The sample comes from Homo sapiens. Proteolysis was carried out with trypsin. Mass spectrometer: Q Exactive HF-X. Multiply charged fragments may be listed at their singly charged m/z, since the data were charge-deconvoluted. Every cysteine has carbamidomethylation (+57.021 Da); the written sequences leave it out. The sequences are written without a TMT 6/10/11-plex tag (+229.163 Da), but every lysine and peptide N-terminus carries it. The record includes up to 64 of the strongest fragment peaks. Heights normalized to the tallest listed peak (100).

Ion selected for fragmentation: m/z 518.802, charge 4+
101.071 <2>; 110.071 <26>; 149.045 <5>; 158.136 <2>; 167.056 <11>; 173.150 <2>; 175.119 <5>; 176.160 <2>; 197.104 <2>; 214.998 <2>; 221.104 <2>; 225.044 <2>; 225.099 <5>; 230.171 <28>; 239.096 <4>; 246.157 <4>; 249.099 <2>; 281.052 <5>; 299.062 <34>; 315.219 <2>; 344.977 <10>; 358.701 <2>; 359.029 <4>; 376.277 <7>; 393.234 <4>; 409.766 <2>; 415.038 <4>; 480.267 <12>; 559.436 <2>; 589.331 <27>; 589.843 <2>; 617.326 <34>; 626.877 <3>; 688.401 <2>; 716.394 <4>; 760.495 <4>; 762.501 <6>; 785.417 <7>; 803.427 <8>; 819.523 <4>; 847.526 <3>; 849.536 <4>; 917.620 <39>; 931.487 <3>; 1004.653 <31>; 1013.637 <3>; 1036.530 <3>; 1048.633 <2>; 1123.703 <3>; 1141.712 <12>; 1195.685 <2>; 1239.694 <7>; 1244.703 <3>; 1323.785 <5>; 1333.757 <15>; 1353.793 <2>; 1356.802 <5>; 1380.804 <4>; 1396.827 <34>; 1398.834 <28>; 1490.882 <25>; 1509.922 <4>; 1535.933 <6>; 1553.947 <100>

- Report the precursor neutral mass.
  2071.179 Da, found by subtracting 1.00728 from the m/z and multiplying the difference by 4.

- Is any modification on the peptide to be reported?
  No, there is none to report.

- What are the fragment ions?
  376.28 is y(1) | 917.62 is y(4) | 1004.65 is y(5) | 1141.71 is y(6) | 1356.80 is y(8) | 393.23 is b(1) | 480.27 is b(2) | 617.33 is b(3) | 716.39 is b(4) | 358.70 is b(4)++ | 803.43 is b(5) | 931.49 is b(6) | 1123.70 is y(6)-H2O | 626.88 is y(7)-NH3++ | 785.42 is b(5)-H2O | 589.33 is a(3) | 688.40 is a(4) | 101.07 is Imm-Q | 110.07 is Imm-H | 230.17 is intact tag

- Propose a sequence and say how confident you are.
  YSHVSQHSPSKK - 0.99